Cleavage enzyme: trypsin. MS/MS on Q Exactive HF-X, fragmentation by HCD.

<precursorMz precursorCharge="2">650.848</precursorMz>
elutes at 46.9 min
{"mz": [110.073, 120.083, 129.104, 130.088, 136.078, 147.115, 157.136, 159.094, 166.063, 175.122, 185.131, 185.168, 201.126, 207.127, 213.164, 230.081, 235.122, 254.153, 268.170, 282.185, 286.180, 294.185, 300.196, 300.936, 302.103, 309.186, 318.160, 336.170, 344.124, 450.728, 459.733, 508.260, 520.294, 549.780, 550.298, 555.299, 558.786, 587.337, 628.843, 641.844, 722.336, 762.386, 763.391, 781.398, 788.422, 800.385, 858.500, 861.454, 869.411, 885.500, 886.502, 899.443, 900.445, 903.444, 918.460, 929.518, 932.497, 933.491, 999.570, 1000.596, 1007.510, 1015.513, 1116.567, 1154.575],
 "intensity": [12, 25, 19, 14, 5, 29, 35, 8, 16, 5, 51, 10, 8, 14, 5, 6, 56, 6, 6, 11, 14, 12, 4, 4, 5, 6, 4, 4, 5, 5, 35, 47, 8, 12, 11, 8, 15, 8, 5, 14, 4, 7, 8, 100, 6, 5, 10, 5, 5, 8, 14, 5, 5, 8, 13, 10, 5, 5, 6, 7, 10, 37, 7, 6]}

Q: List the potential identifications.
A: ALTPHPEGGFFK (0.99)

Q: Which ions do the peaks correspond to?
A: 110.073 H immonium; 120.083 F immonium; 129.104 y1-H2O; 130.088 y1-NH3; 147.115 y1; 157.136 a2; 185.131 b2; 207.127 int. PH-CO; 235.122 int. PH; 268.170 b3-H2O; 286.180 b3; 294.185 y2; 318.160 int. TPH-H2O; 336.170 int. TPH; 450.728 y8-H2O++; 459.733 y8++; 508.260 y9++; 520.294 b5; 549.780 y10-H2O++; 555.299 y5; 558.786 y10++; 641.844 precursor-H2O++; 763.391 y7-H2O; 781.398 y7; 900.445 y8-H2O; 918.460 y8; 1007.510 b10; 1015.513 y9; 1116.567 y10; 1154.575 b11

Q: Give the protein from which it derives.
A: Cupin domain-containing protein (MX635_01885, A0AAW8R666, Carnobacterium divergens), residues 14 to 25 (shared; other genes: 1).

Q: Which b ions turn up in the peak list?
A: b2, b3, b5, b10 and b11.

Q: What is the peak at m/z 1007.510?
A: m/z 1007.510, ion b10, the first 10 residues (ALTPHPEGGF), charge 1+.